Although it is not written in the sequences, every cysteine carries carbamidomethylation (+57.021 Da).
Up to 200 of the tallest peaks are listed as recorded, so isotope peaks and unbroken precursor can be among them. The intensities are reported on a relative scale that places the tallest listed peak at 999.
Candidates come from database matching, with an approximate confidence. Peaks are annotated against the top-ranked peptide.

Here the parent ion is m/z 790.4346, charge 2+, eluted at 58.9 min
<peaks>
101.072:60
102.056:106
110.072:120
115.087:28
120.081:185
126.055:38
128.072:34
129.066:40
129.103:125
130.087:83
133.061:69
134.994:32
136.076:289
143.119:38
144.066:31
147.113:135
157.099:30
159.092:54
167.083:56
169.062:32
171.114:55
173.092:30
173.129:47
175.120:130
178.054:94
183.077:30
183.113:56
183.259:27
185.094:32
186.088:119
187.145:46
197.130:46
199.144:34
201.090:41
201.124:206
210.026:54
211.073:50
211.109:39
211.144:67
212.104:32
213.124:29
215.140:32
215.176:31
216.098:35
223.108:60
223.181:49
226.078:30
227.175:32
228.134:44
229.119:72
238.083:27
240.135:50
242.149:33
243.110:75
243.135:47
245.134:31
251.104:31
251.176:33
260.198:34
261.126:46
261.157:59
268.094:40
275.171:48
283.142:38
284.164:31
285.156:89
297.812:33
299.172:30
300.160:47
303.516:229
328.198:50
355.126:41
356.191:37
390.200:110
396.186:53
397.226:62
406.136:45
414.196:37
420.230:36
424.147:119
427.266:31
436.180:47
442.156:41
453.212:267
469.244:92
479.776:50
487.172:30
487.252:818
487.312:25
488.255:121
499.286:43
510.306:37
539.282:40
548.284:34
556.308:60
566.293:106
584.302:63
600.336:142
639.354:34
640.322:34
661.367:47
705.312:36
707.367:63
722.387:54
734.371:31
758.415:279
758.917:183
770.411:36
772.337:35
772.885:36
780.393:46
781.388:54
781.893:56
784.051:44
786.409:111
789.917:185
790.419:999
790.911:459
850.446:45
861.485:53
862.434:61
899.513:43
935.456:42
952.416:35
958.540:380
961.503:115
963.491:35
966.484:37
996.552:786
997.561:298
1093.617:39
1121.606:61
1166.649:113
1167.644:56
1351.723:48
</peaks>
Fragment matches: 147.113 [y1], 275.171 [y3], 390.200 [y4], 487.252 [y5], 600.336 [y6], 786.409 [y7], 899.513 [y8], 996.552 [y9], 1166.649 [y11], 1351.723 [y13], 229.119 [b2], 414.196 [b4], 584.302 [b6], 1093.617 [b10], 129.103 [y1-18], 130.087 [y1-17], 639.354 [y12-17(2+)], 211.109 [b2-18], 396.186 [b4-18], 453.212 [b5-18], 566.293 [b6-18], 963.491 [b9-17], 102.056 [a1], 201.124 [a2], 556.308 [a6], 129.066 [int GA], 143.119 [int GL-28], 157.099 [int VG], 171.114 [int GL], 186.088 [int GQ], 211.144 [int LP], 243.110 [int GQG], 285.156 [int VGQ], 299.172 [int QGL], 356.191 [int GQGL], 397.226 [int PLW], 510.306 [int LPLW], 722.387 [int PLWLPN[Deamidated]], 101.072 [Imm-Q], 159.092 [Imm-W], 488.255 [y5 iso1], 997.561 [y9 iso1], 1167.644 [y11 iso1]
Best hit: EVGQGLPLWLPN[Deamidated]GAK (almost certain, 99%)
Modifications: deamidation on N12
Explained intensity: 42%
Residues whose order the peaks leave open: E1-V2, G3-Q4, G5-L6, G13-A14

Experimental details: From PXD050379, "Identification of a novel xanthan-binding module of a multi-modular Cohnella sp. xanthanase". The sample was taken from Cohnella sp. Experimental condition: strain: 56 VKM B-36720; genome: JAZDQE000000000; material: culture supernatant (secretome); extract: in-gel tryptic digest. Digestion of the proteins employed trypsin. Acquisition: HCD on Q Exactive HF.